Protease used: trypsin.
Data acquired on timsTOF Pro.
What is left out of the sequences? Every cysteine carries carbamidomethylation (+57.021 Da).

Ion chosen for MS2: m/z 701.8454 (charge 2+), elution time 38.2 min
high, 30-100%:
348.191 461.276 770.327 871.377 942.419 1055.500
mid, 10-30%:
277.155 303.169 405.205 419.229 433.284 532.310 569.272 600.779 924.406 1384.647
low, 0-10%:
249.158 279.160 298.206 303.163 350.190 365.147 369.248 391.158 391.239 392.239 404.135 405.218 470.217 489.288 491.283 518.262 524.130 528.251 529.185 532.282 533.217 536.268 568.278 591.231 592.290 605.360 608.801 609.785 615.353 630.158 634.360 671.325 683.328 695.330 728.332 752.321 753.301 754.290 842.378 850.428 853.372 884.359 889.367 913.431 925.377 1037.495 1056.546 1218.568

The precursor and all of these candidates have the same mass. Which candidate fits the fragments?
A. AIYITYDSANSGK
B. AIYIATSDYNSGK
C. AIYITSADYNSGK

The answer is AIYIATSDYNSGK, option B. Compare the matched b and y ions: 8 for A, 12 for B and 9 for C.

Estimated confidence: 0.99
Fragment assignments:
internal IY-CO	249.16
internal IY	277.16
b3	348.19
internal YNS	365.15
y4	405.21
a4	433.28
b4	461.28
y10²⁺	528.25
b5	532.31
y5	568.28
y11-H2O²⁺	600.78
y11²⁺	609.79
b6-H2O	615.35
y7-H2O	752.32
y7-NH3	753.30
y7	770.33
y8-H2O	853.37
y8	871.38
y9-H2O	924.41
y9-NH3	925.38
y9	942.42
y10-H2O	1037.50
y10	1055.50
y11	1218.57